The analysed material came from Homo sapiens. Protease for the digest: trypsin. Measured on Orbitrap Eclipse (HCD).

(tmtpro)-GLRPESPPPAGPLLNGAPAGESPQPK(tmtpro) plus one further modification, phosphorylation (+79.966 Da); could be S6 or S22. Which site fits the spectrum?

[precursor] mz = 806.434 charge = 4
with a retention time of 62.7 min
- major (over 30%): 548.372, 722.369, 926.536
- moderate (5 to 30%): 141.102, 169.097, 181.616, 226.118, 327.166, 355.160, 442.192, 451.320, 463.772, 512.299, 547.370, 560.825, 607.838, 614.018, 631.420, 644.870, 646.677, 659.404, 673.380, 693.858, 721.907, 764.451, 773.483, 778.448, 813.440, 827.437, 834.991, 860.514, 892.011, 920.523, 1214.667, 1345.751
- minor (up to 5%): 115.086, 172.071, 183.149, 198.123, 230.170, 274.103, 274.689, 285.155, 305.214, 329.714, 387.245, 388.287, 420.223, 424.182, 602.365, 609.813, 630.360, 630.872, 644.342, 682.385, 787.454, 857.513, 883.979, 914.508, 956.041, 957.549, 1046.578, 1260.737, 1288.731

Compatible with b10++ at 693.858, b11++ at 722.369 and b13++ at 827.437: S6. Not compatible: S22. Assigned site S6: (tmtpro)-GLRPES(ph)PPPAGPLLNGAPAGESPQPK(tmtpro).

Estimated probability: 99%
Annotation: 141.102 internal PA-CO; 169.097 internal PA; 172.071 internal NG; 198.123 internal PQ-CO; 226.118 internal PQ; 274.103 internal GES; 274.689 y2++; 285.155 internal LNG; 305.214 whole tag; 355.160 internal PAGE; 387.245 y4++; 420.223 internal PPPAG; 442.192 internal ESPQ; 451.320 y1; 463.772 b6-H3PO4++; 512.299 b7-H3PO4++; 548.372 y2; 560.825 b8-H3PO4++; 607.838 y9++; 609.813 b8++; 631.420 b3; 644.870 b10-H3PO4++; 659.404 y3-NH3; 673.380 b11-H3PO4++; 693.858 b10++; 721.907 b12-H3PO4++; 722.369 b11++; 773.483 y4; 778.448 b13-H3PO4++; 827.437 b13++; 834.991 b14-H3PO4++; 857.513 b5; 860.514 y5; 883.979 b14++; 892.011 b15-H3PO4++; 920.523 b16-H3PO4++; 926.536 b6-H3PO4; 956.041 b17-H3PO4++; 1046.578 y7; 1214.667 y9; 1288.731 b10-H3PO4; 1345.751 b11-H3PO4